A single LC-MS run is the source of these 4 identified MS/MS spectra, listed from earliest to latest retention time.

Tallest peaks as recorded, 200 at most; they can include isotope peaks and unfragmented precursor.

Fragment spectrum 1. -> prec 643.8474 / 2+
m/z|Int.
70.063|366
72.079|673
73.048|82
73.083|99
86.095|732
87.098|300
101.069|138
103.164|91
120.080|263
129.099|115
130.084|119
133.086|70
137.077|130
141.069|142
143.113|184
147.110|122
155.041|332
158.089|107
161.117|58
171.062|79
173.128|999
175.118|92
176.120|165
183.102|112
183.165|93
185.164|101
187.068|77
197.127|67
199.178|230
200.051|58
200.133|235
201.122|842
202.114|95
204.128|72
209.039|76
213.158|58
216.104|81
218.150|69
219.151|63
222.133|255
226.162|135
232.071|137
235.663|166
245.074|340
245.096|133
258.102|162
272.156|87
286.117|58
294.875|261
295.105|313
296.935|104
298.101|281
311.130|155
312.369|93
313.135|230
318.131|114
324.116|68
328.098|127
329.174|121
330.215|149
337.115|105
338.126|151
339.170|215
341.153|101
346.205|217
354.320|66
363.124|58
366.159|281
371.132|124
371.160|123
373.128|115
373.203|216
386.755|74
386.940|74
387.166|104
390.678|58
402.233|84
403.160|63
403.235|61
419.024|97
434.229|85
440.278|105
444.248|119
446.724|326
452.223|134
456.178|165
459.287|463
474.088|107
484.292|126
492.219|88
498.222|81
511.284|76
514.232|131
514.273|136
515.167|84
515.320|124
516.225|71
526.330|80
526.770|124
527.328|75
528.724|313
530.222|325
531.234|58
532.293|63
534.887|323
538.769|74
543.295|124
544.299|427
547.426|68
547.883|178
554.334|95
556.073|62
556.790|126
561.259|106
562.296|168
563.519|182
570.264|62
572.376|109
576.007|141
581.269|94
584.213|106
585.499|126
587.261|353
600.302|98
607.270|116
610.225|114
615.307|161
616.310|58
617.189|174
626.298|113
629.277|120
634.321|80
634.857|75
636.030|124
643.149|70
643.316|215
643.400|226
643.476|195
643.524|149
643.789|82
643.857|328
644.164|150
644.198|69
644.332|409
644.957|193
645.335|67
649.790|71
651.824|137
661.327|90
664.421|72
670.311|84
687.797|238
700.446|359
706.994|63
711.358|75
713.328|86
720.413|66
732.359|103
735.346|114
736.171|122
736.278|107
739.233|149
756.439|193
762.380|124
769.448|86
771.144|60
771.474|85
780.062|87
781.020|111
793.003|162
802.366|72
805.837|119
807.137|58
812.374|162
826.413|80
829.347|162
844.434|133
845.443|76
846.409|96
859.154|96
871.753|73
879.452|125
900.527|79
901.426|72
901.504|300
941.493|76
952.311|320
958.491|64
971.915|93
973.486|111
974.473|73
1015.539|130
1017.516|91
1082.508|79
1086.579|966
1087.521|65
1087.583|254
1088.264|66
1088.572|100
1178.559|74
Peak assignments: 86.095 = immonium L/I | 130.084 = y_1-NH3 | 147.110 = y_1 | 173.128 = a_2 | 201.122 = b_2 | 218.150 = y_2 | 272.156 = b_3 | 329.174 = y_3-NH3 | 346.205 = y_3 | 459.287 = y_4 | 498.222 = b_5-H2O | 516.225 = b_5 | 572.376 = y_5 | 587.261 = b_6 | 700.446 = y_7 | 771.474 = y_8 | 900.527 = y_9 | 941.493 = b_10 | 1015.539 = y_10 | 1086.579 = y_11 | 1087.583 = y_11 M+1
What it could be:
* SIADEAGALLQAK: 0.90
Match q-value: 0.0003

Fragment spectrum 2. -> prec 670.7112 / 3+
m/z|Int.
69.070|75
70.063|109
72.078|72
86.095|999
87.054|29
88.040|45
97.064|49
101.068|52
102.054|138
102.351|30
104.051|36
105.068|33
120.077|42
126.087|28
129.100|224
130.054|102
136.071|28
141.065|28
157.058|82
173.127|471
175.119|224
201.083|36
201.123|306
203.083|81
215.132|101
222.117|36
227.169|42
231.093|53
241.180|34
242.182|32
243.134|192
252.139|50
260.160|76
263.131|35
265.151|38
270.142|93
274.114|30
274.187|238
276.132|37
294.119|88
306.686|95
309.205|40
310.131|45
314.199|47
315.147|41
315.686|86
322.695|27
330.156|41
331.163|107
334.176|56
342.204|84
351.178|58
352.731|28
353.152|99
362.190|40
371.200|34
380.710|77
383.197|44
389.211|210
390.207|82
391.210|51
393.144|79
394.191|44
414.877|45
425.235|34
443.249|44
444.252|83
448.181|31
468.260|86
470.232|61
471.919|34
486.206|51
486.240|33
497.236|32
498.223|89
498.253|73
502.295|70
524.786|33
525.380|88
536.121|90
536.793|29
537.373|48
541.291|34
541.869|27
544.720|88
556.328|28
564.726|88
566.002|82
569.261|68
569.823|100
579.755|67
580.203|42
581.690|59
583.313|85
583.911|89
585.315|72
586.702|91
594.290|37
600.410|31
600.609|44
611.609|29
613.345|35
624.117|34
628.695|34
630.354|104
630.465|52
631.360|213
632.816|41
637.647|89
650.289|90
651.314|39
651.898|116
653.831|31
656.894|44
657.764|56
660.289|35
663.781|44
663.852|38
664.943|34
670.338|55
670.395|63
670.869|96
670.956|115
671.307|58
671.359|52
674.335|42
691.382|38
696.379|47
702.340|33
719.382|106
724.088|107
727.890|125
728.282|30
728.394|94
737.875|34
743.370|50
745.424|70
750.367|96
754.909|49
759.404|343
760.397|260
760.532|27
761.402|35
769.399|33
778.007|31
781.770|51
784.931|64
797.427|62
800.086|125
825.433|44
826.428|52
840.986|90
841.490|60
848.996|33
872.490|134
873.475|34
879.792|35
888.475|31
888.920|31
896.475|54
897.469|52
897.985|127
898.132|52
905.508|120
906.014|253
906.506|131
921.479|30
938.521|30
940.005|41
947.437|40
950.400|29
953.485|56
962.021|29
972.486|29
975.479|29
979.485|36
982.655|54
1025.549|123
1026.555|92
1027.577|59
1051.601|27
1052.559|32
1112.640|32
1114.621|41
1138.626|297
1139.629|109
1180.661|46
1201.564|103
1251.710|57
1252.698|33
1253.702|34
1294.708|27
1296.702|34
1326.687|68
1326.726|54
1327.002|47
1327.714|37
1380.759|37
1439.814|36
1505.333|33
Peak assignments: 70.063 = immonium P | 72.078 = immonium V | 86.095 = immonium L/I | 88.040 = immonium D | 102.054 = immonium E | 173.127 = a_2 | 175.119 = y_1 | 201.123 = b_2 | 243.134 = int IE | 274.187 = y_2 | 315.686 = y_5++ | 371.200 = y_3-H2O | 389.211 = y_3 | 425.235 = b_4-H2O | 443.249 = b_4 | 502.295 = y_4 | 556.328 = b_5 | 569.823 = b_10++ | 630.354 = y_5 | 663.852 = y_11++ | 719.382 = y_12-NH3++ | 727.890 = y_12++ | 728.394 = y_12++ M+1 | 754.909 = b_13++ | 759.404 = y_6 | 840.986 = y_14++ | 841.490 = y_14++ M+1 | 872.490 = y_7 | 905.508 = y_15++ | 906.014 = y_15++ M+1 | 1025.549 = b_9 | 1026.555 = b_9 M+1 | 1114.621 = y_9 | 1138.626 = b_10 | 1139.629 = b_10 M+1 | 1251.710 = b_11 | 1326.687 = y_11 | 1380.759 = b_12
What it could be:
* SIELLKPDELIEQLDVR: 0.99
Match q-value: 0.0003

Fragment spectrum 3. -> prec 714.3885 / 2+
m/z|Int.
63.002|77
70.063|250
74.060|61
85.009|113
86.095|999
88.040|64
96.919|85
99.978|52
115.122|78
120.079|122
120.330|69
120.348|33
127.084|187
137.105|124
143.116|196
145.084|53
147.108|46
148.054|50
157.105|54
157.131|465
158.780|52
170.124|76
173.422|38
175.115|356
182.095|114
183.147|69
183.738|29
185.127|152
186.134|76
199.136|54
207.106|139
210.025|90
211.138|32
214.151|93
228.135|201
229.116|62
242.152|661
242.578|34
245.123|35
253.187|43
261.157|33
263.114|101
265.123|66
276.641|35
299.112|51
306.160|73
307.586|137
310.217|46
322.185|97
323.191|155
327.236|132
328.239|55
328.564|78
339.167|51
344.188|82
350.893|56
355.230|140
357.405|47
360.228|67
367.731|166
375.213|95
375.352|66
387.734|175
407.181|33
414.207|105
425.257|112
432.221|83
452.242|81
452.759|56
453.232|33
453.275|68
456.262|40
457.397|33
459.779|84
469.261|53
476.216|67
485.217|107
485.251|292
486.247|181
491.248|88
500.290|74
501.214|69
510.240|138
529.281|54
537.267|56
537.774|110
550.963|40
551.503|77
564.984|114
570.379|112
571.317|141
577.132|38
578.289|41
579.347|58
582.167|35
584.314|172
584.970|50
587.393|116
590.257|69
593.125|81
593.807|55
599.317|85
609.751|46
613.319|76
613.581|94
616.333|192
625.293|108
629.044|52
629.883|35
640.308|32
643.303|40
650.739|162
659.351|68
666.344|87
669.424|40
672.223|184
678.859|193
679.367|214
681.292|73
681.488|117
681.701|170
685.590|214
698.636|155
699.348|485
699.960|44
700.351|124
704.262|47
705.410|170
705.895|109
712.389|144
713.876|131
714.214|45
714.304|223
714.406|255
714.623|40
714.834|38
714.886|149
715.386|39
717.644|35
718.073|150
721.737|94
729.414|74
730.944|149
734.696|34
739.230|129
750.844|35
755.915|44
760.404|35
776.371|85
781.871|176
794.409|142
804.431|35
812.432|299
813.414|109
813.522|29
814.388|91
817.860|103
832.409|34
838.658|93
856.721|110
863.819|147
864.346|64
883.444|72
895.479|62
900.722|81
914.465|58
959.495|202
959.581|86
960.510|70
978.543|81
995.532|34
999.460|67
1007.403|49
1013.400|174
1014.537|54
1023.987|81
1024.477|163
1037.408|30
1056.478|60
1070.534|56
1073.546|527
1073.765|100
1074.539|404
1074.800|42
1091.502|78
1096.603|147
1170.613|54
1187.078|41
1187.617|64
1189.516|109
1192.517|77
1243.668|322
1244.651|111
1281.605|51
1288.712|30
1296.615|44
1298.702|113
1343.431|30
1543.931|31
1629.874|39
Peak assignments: 86.095 = immonium L/I | 88.040 = immonium D | 120.079 = immonium F | 157.131 = a_2 | 175.115 = y_1 | 185.127 = b_2 | 214.151 = a_3 | 242.152 = b_3 | 322.185 = y_2 | 327.236 = a_4 | 328.239 = a_4 M+1 | 355.230 = b_4 | 432.221 = int GLNF | 452.242 = b_5-NH3 | 485.251 = y_3 | 491.248 = int IDVY | 537.267 = y_8++ | 584.314 = y_4 | 593.807 = y_9++ | 599.317 = b_6-NH3 | 613.319 = y_10-H2O++ | 616.333 = b_6 | 678.859 = y_11++ | 679.367 = y_11++ M+1 | 699.348 = y_5 | 700.351 = y_5 M+1 | 712.389 = b_7-NH3 | 729.414 = b_7 | 794.409 = y_6-H2O | 812.432 = y_6 | 959.495 = y_7 | 1073.546 = y_8 | 1243.668 = y_10
What it could be:
* AIGLNFIDVYFR: 0.99
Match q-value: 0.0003

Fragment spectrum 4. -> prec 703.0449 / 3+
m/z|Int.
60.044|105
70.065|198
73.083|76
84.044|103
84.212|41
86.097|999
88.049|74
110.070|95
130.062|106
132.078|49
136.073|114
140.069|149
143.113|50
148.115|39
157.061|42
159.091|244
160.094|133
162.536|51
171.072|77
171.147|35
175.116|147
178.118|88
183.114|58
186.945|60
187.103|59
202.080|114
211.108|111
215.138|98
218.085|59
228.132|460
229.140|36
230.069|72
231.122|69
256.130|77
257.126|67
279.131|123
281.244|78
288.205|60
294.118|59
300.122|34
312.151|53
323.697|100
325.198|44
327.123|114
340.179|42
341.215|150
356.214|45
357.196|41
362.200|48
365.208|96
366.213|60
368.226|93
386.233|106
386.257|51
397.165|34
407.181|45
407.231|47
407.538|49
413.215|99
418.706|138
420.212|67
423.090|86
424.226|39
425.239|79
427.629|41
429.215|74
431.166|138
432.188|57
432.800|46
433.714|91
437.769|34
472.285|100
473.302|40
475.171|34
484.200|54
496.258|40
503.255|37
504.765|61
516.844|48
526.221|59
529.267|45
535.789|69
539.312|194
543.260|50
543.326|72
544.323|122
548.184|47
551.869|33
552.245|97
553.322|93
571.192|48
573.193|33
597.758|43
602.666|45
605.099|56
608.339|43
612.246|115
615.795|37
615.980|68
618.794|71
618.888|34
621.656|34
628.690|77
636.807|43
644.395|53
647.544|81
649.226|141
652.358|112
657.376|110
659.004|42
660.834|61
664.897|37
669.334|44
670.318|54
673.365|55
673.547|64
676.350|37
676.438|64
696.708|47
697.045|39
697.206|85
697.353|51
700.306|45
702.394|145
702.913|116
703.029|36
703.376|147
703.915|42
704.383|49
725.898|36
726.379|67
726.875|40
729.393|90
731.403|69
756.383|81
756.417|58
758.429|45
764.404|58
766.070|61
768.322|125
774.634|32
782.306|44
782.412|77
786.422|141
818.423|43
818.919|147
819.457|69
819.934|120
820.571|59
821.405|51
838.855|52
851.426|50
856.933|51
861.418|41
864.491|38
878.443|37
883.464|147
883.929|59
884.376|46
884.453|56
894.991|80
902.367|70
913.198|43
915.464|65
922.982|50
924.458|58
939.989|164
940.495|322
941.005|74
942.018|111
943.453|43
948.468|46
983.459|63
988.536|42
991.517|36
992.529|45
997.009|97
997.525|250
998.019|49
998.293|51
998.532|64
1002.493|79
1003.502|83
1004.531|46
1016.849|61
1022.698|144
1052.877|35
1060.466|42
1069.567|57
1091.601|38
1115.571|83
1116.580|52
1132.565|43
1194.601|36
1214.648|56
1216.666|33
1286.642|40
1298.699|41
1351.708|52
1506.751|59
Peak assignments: 60.044 = immonium S | 70.065 = immonium P | 84.044 = immonium E-H2O | 86.097 = immonium L/I | 110.070 = immonium H | 159.091 = immonium W | 175.116 = y_1 | 211.108 = b_2-H2O | 228.132 = y_4-NH3++ | 256.130 = int ASP | 288.205 = y_2 | 365.208 = y_6++ | 368.226 = y_3-NH3 | 472.285 = y_4 | 543.326 = y_5 | 676.350 = y_12++ | 697.353 = precursor-NH3+++ | 703.029 = precursor+++ | 725.898 = y_13++ | 729.393 = y_6 | 756.383 = b_6 | 786.422 = y_7 | 818.423 = b_14++ | 818.919 = y_14++ | 883.464 = y_15++ | 915.464 = y_8 | 939.989 = y_16++ | 940.495 = y_16++ M+1 | 941.005 = y_16++ M+2 | 992.529 = b_8 | 997.525 = y_17++ | 998.019 = y_17++ M+1 | 1002.493 = y_9 | 1003.502 = y_9 M+1 | 1115.571 = y_10 | 1116.580 = y_10 M+1 | 1214.648 = y_11 | 1351.708 = y_12
What it could be:
* IDLEWVHVLSEGWASPIR: 0.90
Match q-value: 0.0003

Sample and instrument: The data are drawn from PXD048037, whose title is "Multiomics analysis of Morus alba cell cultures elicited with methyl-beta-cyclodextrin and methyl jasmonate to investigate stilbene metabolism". Sample species: Morus alba. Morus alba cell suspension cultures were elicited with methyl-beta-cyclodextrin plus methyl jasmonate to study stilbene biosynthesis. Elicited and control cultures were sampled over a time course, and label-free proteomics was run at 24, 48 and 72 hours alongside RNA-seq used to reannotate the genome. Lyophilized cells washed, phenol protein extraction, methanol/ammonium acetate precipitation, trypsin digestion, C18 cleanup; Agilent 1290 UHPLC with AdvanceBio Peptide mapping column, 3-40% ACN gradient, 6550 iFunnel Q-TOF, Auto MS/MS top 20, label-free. The proteins underwent trypsin digestion. Tandem mass spectra were obtained on 6550 iFunnel Q-TOF LC/MS by means of CID fragmentation.